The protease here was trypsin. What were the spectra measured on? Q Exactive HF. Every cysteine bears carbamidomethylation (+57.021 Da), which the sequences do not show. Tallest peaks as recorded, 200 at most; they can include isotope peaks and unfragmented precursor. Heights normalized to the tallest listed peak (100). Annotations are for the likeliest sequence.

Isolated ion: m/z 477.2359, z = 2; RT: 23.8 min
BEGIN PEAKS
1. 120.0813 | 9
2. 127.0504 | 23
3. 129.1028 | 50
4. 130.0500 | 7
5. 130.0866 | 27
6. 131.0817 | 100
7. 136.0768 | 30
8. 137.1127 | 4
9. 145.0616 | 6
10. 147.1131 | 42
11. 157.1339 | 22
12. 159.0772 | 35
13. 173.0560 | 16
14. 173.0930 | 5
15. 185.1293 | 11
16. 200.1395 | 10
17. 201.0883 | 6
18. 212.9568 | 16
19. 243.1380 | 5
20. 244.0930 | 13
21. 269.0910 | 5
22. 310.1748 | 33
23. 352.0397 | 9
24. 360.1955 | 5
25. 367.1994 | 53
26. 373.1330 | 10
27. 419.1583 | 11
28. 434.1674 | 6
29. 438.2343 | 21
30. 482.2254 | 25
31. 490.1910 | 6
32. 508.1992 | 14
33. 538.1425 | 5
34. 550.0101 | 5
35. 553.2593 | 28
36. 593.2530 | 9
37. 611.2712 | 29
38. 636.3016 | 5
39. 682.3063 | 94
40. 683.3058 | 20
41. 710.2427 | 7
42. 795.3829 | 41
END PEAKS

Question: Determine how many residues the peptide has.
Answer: Residues: 9.

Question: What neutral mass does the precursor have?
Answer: 952.457 Da; that is (m/z − 1.00728) times 2.

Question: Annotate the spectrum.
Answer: y1+ 147.11, y2+ 310.17, y3+ 367.20, y4+ 482.23, y5+ 611.27, y6+ 682.31, y7+ 795.38, b2+ 159.08, y1-H2O+ 129.10, y1-NH3+ 130.09, y5-H2O+ 593.25, a2+ 131.08, int. DG-CO 145.06, int. AI-CO 157.13, int. DG 173.06, int. AE-CO 173.09, int. AI 185.13, int. AE 201.09, immonium Y 136.08, y6+ iso1 683.31

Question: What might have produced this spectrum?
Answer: SAIAEDGYK
P(correct): 90%

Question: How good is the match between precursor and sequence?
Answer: We calculate m/z 477.2324, so the error is +7.4 ppm.

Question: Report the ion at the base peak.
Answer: The signal at m/z 131.0817 is annotated a2+: the first 2 residues (SA), charge 1+, minus CO.

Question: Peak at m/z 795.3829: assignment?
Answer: The ion observed at m/z 795.3829 is y7+. It represents the last 7 residues (IAEDGYK), charge 1+.

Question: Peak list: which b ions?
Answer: b2.